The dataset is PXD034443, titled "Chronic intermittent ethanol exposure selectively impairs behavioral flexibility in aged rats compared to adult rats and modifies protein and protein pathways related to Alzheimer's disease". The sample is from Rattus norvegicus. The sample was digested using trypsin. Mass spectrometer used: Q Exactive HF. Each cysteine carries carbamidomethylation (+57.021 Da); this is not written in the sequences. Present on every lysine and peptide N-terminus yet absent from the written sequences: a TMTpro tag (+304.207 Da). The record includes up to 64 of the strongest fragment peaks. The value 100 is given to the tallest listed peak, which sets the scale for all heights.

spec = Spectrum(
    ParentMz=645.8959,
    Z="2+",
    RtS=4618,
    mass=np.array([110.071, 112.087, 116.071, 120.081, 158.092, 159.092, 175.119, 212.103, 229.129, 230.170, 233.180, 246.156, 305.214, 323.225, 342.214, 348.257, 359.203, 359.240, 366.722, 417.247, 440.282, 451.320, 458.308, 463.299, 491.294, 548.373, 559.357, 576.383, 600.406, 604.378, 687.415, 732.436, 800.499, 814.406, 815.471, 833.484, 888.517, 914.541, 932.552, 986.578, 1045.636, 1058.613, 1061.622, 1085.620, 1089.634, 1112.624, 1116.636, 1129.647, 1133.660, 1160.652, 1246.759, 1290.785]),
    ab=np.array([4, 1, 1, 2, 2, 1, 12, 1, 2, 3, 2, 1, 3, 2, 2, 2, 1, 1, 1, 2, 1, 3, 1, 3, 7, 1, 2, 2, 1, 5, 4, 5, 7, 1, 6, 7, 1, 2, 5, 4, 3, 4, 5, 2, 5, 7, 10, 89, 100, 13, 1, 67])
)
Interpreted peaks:
112.09  imm. R-NH3
158.09  y1-NH3
159.09  imm. W
175.12  y1
229.13  y2-NH3
246.16  y2
305.21  cleaved tag
342.21  y3-NH3
359.24  y3
458.31  y4
463.30  a1
491.29  b1
559.36  y5
576.38  a2
604.38  b2
687.42  y6
732.44  b3
800.50  y7
815.47  b4-H2O
833.48  b4
914.54  b5-H2O
932.55  b5
1045.64  b6
1290.79  prec
Putative IDs:
#1 WIQTVLAR (very high, 99%)
Formula: C54[13C]7H100N14[15N]2O14; Monoisotopic mass: 1289.7780 Da; Precursor error: -0.6 ppm; Explained intensity: 36%; Cleavages seen: 7 of 7; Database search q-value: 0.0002; Observed mass: 1289.777 Da